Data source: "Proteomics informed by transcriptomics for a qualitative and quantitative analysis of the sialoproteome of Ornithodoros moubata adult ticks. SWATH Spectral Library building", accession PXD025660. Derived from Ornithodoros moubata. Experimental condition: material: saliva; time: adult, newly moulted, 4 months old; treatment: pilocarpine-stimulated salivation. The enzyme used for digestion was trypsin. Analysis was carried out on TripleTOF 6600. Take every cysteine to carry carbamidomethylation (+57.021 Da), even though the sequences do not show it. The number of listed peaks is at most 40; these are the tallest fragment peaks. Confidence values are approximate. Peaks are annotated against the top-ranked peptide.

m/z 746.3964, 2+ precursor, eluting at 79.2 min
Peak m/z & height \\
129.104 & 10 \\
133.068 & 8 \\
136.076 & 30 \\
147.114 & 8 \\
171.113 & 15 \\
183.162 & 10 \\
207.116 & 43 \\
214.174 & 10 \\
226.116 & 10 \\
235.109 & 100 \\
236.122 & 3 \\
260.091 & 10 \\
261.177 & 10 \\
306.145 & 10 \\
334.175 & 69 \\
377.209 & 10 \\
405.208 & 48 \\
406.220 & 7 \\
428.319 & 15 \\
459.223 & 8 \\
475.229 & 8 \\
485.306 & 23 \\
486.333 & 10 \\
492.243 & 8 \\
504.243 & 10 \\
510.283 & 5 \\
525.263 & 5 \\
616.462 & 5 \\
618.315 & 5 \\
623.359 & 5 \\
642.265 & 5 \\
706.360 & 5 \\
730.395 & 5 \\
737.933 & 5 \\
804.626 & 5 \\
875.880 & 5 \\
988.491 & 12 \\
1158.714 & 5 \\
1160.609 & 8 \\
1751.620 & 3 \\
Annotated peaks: 147.114 -> y1 +K, 485.306 -> y5, 988.491 -> y10, 235.109 -> b2 +AY, 334.175 -> b3 +V, 405.208 -> b4 +A, 129.104 -> y1-H2O, 207.116 -> a2, 171.113 -> int VA, 226.116 -> int GPA, 260.091 -> int SGD, 136.076 -> imm Y
Interpretation: AYVAVSGDIMGPAIK (high, 90%)
Formula: C67H110N16O20S; Calculated monoisotopic mass: 1490.7803 Da; Mass error: -1.4 ppm; Matched intensity: 66%; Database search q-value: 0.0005; From protein: TEP1-F (Q8IT76); Location: 1001-1015; Measured neutral mass: 1490.778 Da; Order not shown by the fragments: A1-Y2, S6-M10, G11-I14